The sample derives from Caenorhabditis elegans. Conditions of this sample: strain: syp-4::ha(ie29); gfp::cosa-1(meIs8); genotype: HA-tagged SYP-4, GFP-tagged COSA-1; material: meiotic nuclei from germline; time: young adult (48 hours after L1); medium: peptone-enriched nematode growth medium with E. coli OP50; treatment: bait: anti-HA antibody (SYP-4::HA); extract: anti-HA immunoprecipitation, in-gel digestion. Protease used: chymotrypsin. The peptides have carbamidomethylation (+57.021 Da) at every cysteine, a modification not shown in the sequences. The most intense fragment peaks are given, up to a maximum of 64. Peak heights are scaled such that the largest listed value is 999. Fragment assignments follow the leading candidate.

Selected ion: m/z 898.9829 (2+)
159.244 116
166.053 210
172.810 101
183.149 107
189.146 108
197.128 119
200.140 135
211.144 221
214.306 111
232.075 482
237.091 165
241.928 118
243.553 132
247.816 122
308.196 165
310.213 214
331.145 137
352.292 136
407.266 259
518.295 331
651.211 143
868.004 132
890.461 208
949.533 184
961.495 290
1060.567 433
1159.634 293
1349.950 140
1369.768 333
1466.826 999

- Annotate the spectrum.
  int PL-CO: 183.149
int VP: 197.128
int PL: 211.144
b2: 232.075
int PPL: 308.196
int PLV: 310.213
b3: 331.145
int VPPL: 407.266
y4: 518.295
y8: 890.461
y9: 961.495
y10: 1060.567
y11: 1159.634
y13: 1369.768
y14: 1466.826

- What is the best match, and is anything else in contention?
  ACVPPLVVASGIDERTL (prob. 99%)